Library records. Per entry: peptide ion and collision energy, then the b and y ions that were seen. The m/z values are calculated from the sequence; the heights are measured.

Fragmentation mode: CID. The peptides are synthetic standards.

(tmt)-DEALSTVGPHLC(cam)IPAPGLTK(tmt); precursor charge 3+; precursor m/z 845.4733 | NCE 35
{912.572, 100}[y(7)] {811.924, 86}[b(13)(2+)] {755.382, 52}[b(12)(2+)] {766.945, 38}[y(12)(2+)]
{744.482, 34}[y(5)] {618.825, 32}[b(10)(2+)] {895.969, 22}[b(15)(2+)] {675.367, 19}[b(11)(2+)]
{745.393, 11}[b(5)] {1185.686, 11}[y(9)] {945.509, 8}[b(7)] {1002.531, 8}[b(8)]
{1025.656, 8}[y(8)] {795.455, 6}[y(13)(2+)] {815.519, 6}[y(6)] {1298.770, 4}[y(10)]
{376.276, 3}[y(1)] {477.323, 3}[y(2)] {658.361, 3}[b(4)] {1031.090, 3}[y(18)(2+)]
{372.744, 2}[y(5)(2+)] {474.240, 2}[b(2)] {545.277, 2}[b(3)] {647.429, 2}[y(4)]
{860.451, 2}[b(14)(2+)] {995.571, 2}[y(17)(2+)] {1029.548, 2}[b(18)(2+)] {1095.611, 2}[y(19)(2+)]
{345.197, 1}[b(1)] {590.407, 1}[y(3)] {649.889, 1}[y(10)(2+)] {718.418, 1}[y(11)(2+)]
{1080.072, 1}[b(19)(2+)] {1236.642, 1}[b(10)]

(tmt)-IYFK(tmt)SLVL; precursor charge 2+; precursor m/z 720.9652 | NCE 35
{655.418, 100}[b(7)(2+)] {605.884, 85}[b(6)(2+)] {549.342, 29}[b(5)(2+)] {1098.676, 18}[y(7)]
{506.318, 17}[b(2)] {343.254, 9}[b(1)] {935.613, 7}[y(6)] {788.544, 4}[y(5)]
{653.386, 3}[b(3)] {344.254, 1}[y(3)] {1097.676, 1}[b(5)]

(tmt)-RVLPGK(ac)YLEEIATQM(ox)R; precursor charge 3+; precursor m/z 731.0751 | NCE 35
{664.400, 100}[b(9)(2+)] {599.879, 49}[b(8)(2+)] {785.464, 41}[b(11)(2+)] {820.982, 39}[b(12)(2+)]
{543.337, 34}[b(7)(2+)] {622.298, 30}[y(5)] {551.261, 17}[y(4)] {864.424, 17}[y(7)]
{935.535, 16}[b(14)(2+)] {993.467, 16}[y(8)] {461.805, 14}[b(6)(2+)] {871.506, 14}[b(13)(2+)]
{1009.053, 14}[b(15)(2+)] {598.424, 10}[b(3)] {922.604, 9}[b(6)] {695.477, 8}[b(4)]
{797.401, 7}[y(13)(2+)] {752.498, 6}[b(5)] {1269.614, 6}[y(10)] {735.382, 5}[y(6)]
{1085.667, 5}[b(7)] {1198.751, 5}[b(8)] {1327.794, 5}[b(9)] {376.753, 4}[b(5)(2+)]
{485.340, 4}[b(2)] {497.237, 4}[y(8)(2+)] {1456.836, 4}[b(10)] {386.271, 3}[b(1)]
{450.213, 3}[y(3)] {1106.551, 3}[y(9)] {299.716, 2}[b(3)(2+)] {720.364, 2}[y(11)(2+)]
{1496.741, 2}[y(12)] {311.652, 1}[y(5)(2+)] {432.716, 1}[y(7)(2+)] {748.874, 1}[y(12)(2+)]

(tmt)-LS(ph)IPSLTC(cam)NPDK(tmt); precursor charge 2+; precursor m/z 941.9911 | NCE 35
{1260.646, 100}[y(9)] {376.276, 53}[y(1)] {588.355, 16}[y(3)] {1507.707, 16}[b(11)]
{1373.730, 14}[y(10)] {963.477, 12}[y(6)] {343.254, 10}[b(1)] {862.429, 10}[y(5)]
{920.506, 10}[b(6)] {1295.627, 9}[b(9)] {623.337, 8}[b(3)] {702.398, 6}[y(4)]
{807.422, 5}[b(5)] {1076.561, 5}[y(7)] {770.868, 4}[y(11)(2+)] {491.303, 3}[y(2)]
{510.253, 3}[b(2)] {1163.593, 3}[y(8)] {538.784, 2}[y(7)(2+)] {630.826, 2}[y(9)(2+)]
{687.368, 2}[y(10)(2+)] {720.389, 2}[b(4)] {1181.584, 2}[b(8)] {1540.728, 2}[y(11)]
{582.300, 1}[y(8)(2+)] {1392.680, 1}[b(10)]

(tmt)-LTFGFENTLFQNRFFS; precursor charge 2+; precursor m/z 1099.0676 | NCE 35
{1046.546, 100}[b(15)(2+)] {924.503, 63}[b(6)] {1058.542, 51}[y(8)] {1038.546, 47}[b(7)]
{945.458, 46}[y(7)] {1273.632, 46}[y(10)] {899.478, 37}[b(13)(2+)] {1606.765, 37}[y(13)]
{1402.675, 32}[y(11)] {1854.881, 32}[y(15)] {795.460, 30}[b(5)] {973.012, 30}[b(14)(2+)]
{1252.677, 30}[b(9)] {648.392, 23}[b(4)] {1139.593, 23}[b(8)] {1399.746, 23}[b(10)]
{444.302, 21}[b(2)] {798.389, 21}[y(6)] {1753.833, 21}[y(14)] {1159.589, 19}[y(9)]
{591.370, 18}[b(3)] {400.187, 16}[y(3)] {670.331, 16}[y(5)] {343.254, 14}[b(1)]
{1549.743, 14}[y(12)] {877.420, 12}[y(14)(2+)] {775.375, 11}[y(12)(2+)] {927.944, 11}[y(15)(2+)]
{1527.804, 11}[b(11)] {529.775, 7}[y(8)(2+)] {556.288, 7}[y(4)] {803.886, 7}[y(13)(2+)]
{1641.847, 7}[b(12)] {637.320, 5}[y(10)(2+)] {701.841, 5}[y(11)(2+)] {580.298, 4}[y(9)(2+)]

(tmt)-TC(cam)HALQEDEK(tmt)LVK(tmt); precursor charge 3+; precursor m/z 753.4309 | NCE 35
{537.868, 100}[y(5)(2+)] {1184.557, 36}[b(8)] {699.345, 31}[b(4)] {723.932, 28}[y(8)(2+)]
{473.347, 26}[y(4)(2+)] {376.276, 23}[y(1)] {942.008, 22}[b(12)(2+)] {595.381, 20}[y(6)(2+)]
{815.993, 16}[y(10)(2+)] {964.537, 16}[y(12)(2+)] {475.344, 13}[y(2)] {780.474, 13}[y(9)(2+)]
{884.522, 12}[y(11)(2+)] {892.474, 12}[b(11)(2+)] {588.428, 10}[y(3)] {835.932, 10}[b(10)(2+)]
{628.307, 9}[b(3)] {659.903, 9}[y(7)(2+)] {1069.530, 8}[b(7)] {812.429, 5}[b(5)]
{491.249, 4}[b(2)] {1189.756, 4}[y(6)] {1313.599, 4}[b(9)] {331.218, 3}[b(1)]
{470.747, 3}[b(6)(2+)] {657.303, 3}[b(9)(2+)] {940.487, 3}[b(6)] {945.686, 3}[y(4)]
{1074.729, 3}[y(5)] {314.657, 2}[b(3)(2+)] {406.718, 2}[b(5)(2+)] {535.269, 2}[b(7)(2+)]
{592.782, 2}[b(8)(2+)] {1318.798, 2}[y(7)] {350.176, 1}[b(4)(2+)]

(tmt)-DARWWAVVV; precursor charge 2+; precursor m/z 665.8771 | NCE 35
{607.338, 100}[b(8)(2+)] {557.803, 54}[b(7)(2+)] {508.269, 23}[b(6)(2+)] {986.557, 13}[y(8)]
{345.197, 10}[b(1)] {1114.599, 10}[b(7)] {472.751, 5}[b(5)(2+)] {1015.531, 5}[b(6)]
{493.782, 4}[y(8)(2+)] {572.335, 4}[b(3)] {458.264, 3}[y(7)(2+)] {217.155, 2}[y(2)]
{573.340, 2}[y(5)] {758.415, 1}[b(4)] {944.494, 1}[b(5)]

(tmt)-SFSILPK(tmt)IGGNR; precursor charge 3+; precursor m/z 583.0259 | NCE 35
{485.803, 100}[y(7)(2+)] {786.979, 76}[b(11)(2+)] {664.387, 70}[b(4)] {616.394, 64}[b(7)(2+)]
{777.471, 56}[b(5)] {715.938, 42}[y(11)(2+)] {970.600, 42}[y(7)] {672.936, 39}[b(8)(2+)]
{551.303, 36}[b(3)] {542.345, 33}[y(8)(2+)] {642.404, 27}[y(10)(2+)] {701.447, 21}[b(9)(2+)]
{516.289, 15}[y(5)] {317.202, 14}[b(1)] {403.205, 14}[y(4)] {464.271, 11}[b(2)]
{598.887, 9}[y(9)(2+)] {729.958, 9}[b(10)(2+)] {1083.684, 8}[y(8)] {175.119, 6}[y(1)]
{289.162, 6}[y(2)] {873.547, 5}[y(6)] {346.183, 3}[y(3)] {437.277, 3}[y(6)(2+)]
{874.524, 2}[b(6)]

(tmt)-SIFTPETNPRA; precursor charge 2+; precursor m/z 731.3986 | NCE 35
{678.402, 100}[b(4)] {687.342, 85}[y(6)] {558.299, 78}[y(5)] {784.395, 68}[y(7)]
{904.498, 65}[b(6)] {1032.511, 60}[y(9)] {577.355, 48}[b(3)] {317.202, 40}[b(1)]
{430.286, 40}[b(2)] {1119.588, 40}[b(8)] {885.442, 37}[y(8)] {1145.595, 22}[y(10)]
{343.209, 17}[y(3)] {457.252, 13}[y(4)] {1005.545, 10}[b(7)] {573.301, 8}[y(10)(2+)]
{344.175, 7}[y(6)(2+)] {443.225, 5}[y(8)(2+)] {516.759, 5}[y(9)(2+)] {1216.641, 3}[b(9)]
{775.455, 2}[b(5)]

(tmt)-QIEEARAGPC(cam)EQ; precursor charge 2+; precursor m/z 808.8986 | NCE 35
{888.399, 100}[y(8)] {735.864, 97}[b(11)(2+)] {729.398, 81}[b(4)] {1259.568, 63}[y(11)]
{358.229, 43}[b(1)] {600.355, 35}[b(3)] {1146.484, 34}[y(10)] {1017.442, 31}[y(9)]
{671.343, 23}[b(10)(2+)] {471.313, 22}[b(2)] {956.536, 12}[b(6)] {533.202, 11}[y(4)]
{817.362, 10}[y(7)] {1027.573, 10}[b(7)] {1084.595, 9}[b(8)] {542.801, 7}[b(8)(2+)]
{590.224, 7}[y(5)] {661.261, 7}[y(6)] {444.703, 4}[y(8)(2+)] {478.772, 4}[b(6)(2+)]
{514.290, 4}[b(7)(2+)] {591.327, 4}[b(9)(2+)] {436.150, 1}[y(3)]

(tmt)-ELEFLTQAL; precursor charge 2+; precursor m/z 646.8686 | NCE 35
{861.492, 100}[b(5)] {545.329, 79}[y(5)] {472.297, 64}[b(2)] {962.540, 50}[b(6)]
{432.245, 43}[y(4)] {1090.598, 36}[b(7)] {601.339, 29}[b(3)] {748.408, 21}[b(4)]
{331.198, 14}[y(3)] {692.398, 14}[y(6)] {203.139, 7}[y(2)]

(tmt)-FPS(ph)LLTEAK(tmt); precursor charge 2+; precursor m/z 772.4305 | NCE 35
{377.239, 100}[b(1)] {1070.570, 70}[y(7)] {677.403, 60}[y(4)] {1167.622, 52}[y(8)]
{903.571, 51}[y(6)] {790.487, 41}[y(5)] {447.313, 39}[y(2)] {376.276, 26}[y(1)]
{1168.585, 24}[b(8)] {867.458, 21}[b(5)] {576.355, 20}[y(3)] {754.374, 18}[b(4)]
{1097.548, 8}[b(7)] {535.788, 6}[y(7)(2+)] {474.291, 4}[b(2)] {641.290, 3}[b(3)]
{968.506, 2}[b(6)]